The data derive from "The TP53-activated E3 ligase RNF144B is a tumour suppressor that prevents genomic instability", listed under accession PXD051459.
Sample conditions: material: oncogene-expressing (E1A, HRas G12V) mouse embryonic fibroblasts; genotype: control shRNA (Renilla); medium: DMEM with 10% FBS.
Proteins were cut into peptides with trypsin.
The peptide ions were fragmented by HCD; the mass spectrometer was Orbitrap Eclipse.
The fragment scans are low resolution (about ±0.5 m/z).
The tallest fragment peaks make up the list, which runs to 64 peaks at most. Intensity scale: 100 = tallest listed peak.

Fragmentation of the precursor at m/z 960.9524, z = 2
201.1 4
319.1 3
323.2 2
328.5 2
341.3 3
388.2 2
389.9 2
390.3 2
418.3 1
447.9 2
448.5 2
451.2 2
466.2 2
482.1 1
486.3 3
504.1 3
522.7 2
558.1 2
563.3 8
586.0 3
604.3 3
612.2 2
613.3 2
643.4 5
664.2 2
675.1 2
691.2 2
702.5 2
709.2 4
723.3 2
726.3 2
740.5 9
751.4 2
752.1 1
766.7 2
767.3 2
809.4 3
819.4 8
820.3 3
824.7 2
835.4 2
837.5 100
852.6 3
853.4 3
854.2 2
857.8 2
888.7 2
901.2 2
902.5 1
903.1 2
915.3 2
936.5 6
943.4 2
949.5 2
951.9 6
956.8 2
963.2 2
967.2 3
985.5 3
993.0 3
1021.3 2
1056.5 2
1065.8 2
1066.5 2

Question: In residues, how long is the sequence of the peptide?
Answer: Number of residues: 18.

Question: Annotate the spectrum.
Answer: 643.4: y6 | 740.5: y7 +P | 837.5: y8 +P | 936.5: y9 +V | 201.1: b2 +SL | 985.5: b9 | 819.4: y8-H2O | 504.1: b5-H2O | 751.4: b7-H2O | 951.9: precursor-H2O²⁺ | 820.3: y8-H2O M+1

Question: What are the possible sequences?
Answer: {"SLYSAC(cam)SSEVPPGPVDQK": "confident"}

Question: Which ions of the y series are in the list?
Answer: y6, y7, y8 and y9.

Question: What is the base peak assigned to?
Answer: What appears at m/z 837.5 is y8, namely the last 8 residues (PPGPVDQK), charge 1+.